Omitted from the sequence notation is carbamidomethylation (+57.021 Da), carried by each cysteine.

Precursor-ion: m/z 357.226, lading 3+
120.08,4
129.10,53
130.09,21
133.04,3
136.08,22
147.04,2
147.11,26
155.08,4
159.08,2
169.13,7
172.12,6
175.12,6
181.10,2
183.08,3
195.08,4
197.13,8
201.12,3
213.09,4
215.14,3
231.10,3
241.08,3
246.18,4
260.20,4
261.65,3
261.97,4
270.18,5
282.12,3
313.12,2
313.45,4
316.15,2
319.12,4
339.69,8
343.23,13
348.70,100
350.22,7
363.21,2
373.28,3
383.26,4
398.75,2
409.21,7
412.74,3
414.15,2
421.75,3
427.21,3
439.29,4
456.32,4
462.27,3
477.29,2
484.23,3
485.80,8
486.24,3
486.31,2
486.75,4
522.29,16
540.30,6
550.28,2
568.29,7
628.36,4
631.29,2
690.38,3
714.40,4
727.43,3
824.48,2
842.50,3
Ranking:
1. VKKEELPVK	99%
PTMs: none
Theoretical neutral mass: 1068.6543 Da
Intensity explained: 59%
Bond coverage: 7 of 8
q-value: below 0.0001
Ion assignments:
120.08,4 [n/a]
129.10,53 [y1-H2O]
130.09,21 [y1-NH3]
133.04,3 [n/a]
136.08,22 [n/a]
147.04,2 [n/a]
147.11,26 [y1]
155.08,4 [n/a]
159.08,2 [n/a]
169.13,7 [int(PV-CO)]
172.12,6 [y3(2+)]
175.12,6 [n/a]
181.10,2 [n/a]
183.08,3 [n/a]
195.08,4 [n/a]
197.13,8 [int(PV)]
201.12,3 [n/a]
213.09,4 [n/a]
215.14,3 [n/a]
231.10,3 [n/a]
241.08,3 [n/a]
246.18,4 [y2]
260.20,4 [n/a]
261.65,3 [n/a]
261.97,4 [n/a]
270.18,5 [n/a]
282.12,3 [n/a]
313.12,2 [n/a]
313.45,4 [n/a]
316.15,2 [n/a]
319.12,4 [n/a]
339.69,8 [n/a]
343.23,13 [y3]
348.70,100 [y6-H2O(2+)]
350.22,7 [n/a]
363.21,2 [n/a]
373.28,3 [n/a]
383.26,4 [n/a]
398.75,2 [n/a]
409.21,7 [n/a]
412.74,3 [b7(2+)]
414.15,2 [n/a]
421.75,3 [y7(2+)]
427.21,3 [n/a]
439.29,4 [y4-NH3]
456.32,4 [y4]
462.27,3 [n/a]
477.29,2 [y8-NH3(2+)]
484.23,3 [n/a]
485.80,8 [y8(2+)]
486.24,3 [n/a]
486.31,2 [n/a]
486.75,4 [n/a]
522.29,16 [n/a]
540.30,6 [n/a]
550.28,2 [n/a]
568.29,7 [n/a]
628.36,4 [n/a]
631.29,2 [n/a]
690.38,3 [n/a]
714.40,4 [y6]
727.43,3 [b6]
824.48,2 [b7]
842.50,3 [y7]

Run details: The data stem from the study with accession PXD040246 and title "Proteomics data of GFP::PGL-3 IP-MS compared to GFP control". Organism(s): Caenorhabditis elegans. Experimental condition: material: embryos; treatment: heat stress (26 °C); extract: GFP-Trap immunoprecipitation. Protease used: trypsin. Instrument: Orbitrap Exploris 480, HCD.